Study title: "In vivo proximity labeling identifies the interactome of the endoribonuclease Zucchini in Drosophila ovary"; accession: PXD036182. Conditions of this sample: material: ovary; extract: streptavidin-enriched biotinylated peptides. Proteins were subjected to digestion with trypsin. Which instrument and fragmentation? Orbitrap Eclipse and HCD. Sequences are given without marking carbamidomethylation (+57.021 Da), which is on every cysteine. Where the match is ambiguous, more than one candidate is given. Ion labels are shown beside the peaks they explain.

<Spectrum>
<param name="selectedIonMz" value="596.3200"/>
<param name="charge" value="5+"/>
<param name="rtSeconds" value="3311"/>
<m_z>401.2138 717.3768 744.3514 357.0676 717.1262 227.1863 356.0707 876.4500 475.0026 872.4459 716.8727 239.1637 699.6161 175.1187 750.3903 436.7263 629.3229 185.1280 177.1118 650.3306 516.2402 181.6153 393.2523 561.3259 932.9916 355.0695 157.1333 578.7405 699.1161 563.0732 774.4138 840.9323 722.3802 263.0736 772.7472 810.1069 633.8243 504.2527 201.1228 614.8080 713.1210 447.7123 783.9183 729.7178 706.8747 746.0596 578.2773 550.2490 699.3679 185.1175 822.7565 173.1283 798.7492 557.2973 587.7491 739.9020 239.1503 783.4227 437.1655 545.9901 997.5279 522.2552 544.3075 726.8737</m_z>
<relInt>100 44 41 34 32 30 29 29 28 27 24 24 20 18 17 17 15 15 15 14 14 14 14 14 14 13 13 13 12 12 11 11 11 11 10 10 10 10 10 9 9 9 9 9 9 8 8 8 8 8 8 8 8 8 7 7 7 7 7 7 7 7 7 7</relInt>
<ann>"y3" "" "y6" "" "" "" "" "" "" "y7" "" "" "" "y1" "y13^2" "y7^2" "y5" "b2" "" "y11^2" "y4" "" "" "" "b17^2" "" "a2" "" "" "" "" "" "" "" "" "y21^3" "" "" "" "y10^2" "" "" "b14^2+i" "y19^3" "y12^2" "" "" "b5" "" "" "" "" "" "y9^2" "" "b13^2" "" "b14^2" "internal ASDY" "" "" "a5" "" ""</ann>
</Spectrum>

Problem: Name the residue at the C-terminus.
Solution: Arginine, written R.

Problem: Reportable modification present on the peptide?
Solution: No, nothing to report.

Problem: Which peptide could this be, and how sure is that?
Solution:
- IASDYLKGRVFEVSLADLQKDIDPER [0.99]